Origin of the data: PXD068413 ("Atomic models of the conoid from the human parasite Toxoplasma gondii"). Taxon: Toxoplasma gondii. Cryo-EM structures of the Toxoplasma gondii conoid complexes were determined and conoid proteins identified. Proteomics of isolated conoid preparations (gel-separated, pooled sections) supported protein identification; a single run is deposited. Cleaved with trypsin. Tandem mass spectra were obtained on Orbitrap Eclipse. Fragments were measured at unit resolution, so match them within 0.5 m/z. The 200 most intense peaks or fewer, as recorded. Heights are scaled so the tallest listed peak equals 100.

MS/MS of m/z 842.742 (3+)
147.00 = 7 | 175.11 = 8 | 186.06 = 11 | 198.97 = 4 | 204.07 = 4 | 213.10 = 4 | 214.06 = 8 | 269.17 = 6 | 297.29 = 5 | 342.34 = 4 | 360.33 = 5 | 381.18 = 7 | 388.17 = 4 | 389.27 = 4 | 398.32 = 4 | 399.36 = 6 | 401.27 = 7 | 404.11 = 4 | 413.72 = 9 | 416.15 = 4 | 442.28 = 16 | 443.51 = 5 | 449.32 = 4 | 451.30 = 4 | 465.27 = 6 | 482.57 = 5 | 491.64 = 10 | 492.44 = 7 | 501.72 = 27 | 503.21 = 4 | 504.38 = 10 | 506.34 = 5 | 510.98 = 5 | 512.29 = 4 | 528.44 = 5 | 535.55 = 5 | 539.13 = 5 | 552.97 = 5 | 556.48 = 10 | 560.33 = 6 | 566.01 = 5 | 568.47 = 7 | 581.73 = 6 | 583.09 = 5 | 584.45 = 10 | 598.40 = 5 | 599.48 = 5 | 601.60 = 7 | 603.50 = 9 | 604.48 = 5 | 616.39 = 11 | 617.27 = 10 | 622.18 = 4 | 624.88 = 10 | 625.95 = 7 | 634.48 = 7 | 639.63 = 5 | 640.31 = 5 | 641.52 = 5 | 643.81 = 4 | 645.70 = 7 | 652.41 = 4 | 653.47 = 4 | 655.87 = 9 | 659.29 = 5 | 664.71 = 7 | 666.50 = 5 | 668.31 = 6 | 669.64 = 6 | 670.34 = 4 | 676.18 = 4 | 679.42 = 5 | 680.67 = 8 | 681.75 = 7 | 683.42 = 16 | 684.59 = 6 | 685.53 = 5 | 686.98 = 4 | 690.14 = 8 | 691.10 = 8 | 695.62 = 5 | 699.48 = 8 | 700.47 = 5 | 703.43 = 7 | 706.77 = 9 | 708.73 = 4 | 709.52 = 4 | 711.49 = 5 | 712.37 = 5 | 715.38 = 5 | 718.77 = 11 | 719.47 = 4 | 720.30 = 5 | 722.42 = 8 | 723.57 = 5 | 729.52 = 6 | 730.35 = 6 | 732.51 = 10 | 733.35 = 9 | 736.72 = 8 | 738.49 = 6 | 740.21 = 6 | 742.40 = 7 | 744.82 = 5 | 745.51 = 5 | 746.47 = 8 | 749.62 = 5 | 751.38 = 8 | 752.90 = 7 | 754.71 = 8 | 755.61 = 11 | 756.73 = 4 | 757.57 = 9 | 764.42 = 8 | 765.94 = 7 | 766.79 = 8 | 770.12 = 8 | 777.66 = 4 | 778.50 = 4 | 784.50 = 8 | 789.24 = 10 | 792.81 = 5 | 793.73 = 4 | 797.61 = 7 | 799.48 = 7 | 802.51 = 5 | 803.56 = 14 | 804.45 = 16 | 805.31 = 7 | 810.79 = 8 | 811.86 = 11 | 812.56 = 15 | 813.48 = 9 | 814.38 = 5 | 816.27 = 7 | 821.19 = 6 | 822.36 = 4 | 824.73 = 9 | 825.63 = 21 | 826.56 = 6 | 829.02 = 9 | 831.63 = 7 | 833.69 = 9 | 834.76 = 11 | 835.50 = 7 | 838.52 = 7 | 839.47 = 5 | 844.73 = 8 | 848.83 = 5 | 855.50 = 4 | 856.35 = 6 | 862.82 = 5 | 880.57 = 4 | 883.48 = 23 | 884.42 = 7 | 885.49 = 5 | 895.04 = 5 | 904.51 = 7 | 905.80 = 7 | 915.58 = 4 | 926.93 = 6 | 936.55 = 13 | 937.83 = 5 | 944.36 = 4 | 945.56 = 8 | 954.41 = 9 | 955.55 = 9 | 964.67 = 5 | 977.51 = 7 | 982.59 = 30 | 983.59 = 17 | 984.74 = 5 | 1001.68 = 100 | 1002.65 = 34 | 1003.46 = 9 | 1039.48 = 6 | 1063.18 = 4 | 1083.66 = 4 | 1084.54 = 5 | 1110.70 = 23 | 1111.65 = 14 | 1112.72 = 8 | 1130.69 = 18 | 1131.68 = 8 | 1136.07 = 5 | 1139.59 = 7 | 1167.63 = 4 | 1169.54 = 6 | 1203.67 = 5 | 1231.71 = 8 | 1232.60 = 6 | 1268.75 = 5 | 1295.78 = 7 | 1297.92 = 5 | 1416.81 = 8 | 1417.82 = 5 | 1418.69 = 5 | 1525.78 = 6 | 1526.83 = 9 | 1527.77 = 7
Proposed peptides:
#1 GREPAGDEAVQGQTEPTAEVDITR	0.99
PTMs: none | Molecular formula: C103H168N32O42 | Theoretical neutral mass: 2525.1994 Da | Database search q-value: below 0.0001 | Neutral mass: 2525.204 Da
Labelled peaks:
175.11: y1
504.38: y4
603.50: y5
732.51: y6
803.56: y7
904.51: y8
1001.68: y9
1130.69: y10
1231.71: y11
616.39: y11++
1416.81: y13
568.47: b6
683.42: b7
883.48: b9
442.28: b9++
982.59: b10
1110.70: b11
1167.63: b12
584.45: b12++
1295.78: b13
1525.78: b15
811.86: b16++
1526.83: y14-H2O
754.71: b15-H2O++
684.59: b7 isotope
884.42: b9 isotope
1002.65: y9 isotope
1111.65: b11 isotope
1131.68: y10 isotope
1232.60: y11 isotope
1417.82: y13 isotope
1527.77: y14-H2O isotope